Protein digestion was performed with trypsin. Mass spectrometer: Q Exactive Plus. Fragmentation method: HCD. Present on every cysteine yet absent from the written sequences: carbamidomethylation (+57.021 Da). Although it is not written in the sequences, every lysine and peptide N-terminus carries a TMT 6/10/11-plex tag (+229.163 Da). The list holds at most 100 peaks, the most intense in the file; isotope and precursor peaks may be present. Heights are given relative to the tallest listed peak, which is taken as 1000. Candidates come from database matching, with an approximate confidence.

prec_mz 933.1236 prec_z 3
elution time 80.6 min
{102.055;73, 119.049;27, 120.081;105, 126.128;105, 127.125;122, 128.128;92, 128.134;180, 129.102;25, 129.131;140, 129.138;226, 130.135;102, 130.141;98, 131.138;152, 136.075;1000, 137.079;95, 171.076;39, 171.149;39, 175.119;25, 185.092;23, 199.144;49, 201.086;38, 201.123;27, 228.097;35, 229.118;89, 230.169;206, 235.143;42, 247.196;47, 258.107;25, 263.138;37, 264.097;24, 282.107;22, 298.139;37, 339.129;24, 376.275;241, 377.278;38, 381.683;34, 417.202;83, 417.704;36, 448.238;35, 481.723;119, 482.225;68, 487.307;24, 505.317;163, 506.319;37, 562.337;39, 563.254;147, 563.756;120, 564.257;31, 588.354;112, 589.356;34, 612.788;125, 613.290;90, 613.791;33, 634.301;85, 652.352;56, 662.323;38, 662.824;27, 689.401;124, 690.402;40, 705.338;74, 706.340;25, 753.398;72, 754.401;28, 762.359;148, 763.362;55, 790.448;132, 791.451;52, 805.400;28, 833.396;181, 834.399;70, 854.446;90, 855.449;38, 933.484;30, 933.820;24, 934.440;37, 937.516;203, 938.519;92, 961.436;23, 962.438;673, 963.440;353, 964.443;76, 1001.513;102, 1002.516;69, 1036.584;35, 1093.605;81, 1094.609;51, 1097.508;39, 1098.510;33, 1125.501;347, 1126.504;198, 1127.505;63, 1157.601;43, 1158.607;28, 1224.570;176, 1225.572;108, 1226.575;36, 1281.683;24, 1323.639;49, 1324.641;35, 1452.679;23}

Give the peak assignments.
immonium E at 102.06, immonium F at 120.08, reporter ion at 126.13, reporter ion at 127.13, reporter ion at 128.13, reporter ion at 128.13, reporter ion at 129.13, reporter ion at 129.14, reporter ion at 130.14, reporter ion at 130.14, reporter ion at 131.14, immonium Y at 136.08, immonium Y iso1 at 137.08, int(VV-CO) at 171.15, int(VV) at 199.14, int(EA) at 201.09, int(VE-CO) at 201.12, int(VE) at 229.12, whole tag at 230.17, int(YV-CO) at 235.14, int(GEA) at 258.11, int(YV) at 263.14, y1 at 376.28, y1 iso1 at 377.28, b1 at 448.24, y2-H2O at 487.31, y2 at 505.32, y2 iso1 at 506.32, y3-CH4SO at 588.35, y3-CH4SO iso1 at 589.36, b3 at 634.30, y3 at 652.35, y4-CH4SO at 689.40, y4-CH4SO iso1 at 690.40, b4 at 705.34, b4 iso1 at 706.34, y4 at 753.40, y4 iso1 at 754.40, b5 at 762.36, b5 iso1 at 763.36, y5-CH4SO at 790.45, y5-CH4SO iso1 at 791.45, a6 at 805.40, b6 at 833.40, b6 iso1 at 834.40, y5 at 854.45, y5 iso1 at 855.45, a7 at 934.44, y6-CH4SO at 937.52, y6-CH4SO iso1 at 938.52, b7 at 962.44, b7 iso1 at 963.44, b7 iso2 at 964.44, y6 at 1001.51, y6 iso1 at 1002.52, y7-CH4SO at 1036.58, y8-CH4SO at 1093.61, y8-CH4SO iso1 at 1094.61, a8 at 1097.51, a8 iso1 at 1098.51, b8 at 1125.50, b8 iso1 at 1126.50, b8 iso2 at 1127.51, y8 at 1157.60, y8 iso1 at 1158.61, b9 at 1224.57, b9 iso1 at 1225.57, b9 iso2 at 1226.58, y10-CH4SO at 1281.68, b10 at 1323.64, b10 iso1 at 1324.64, b11 at 1452.68

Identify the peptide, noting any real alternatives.
W(diox)GEAGAEYVVESTGVFTTM(ox)EK
Confidence: 90%

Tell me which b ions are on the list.
b1, b3, b4, b5, b6, b7, b8, b9, b10 and b11.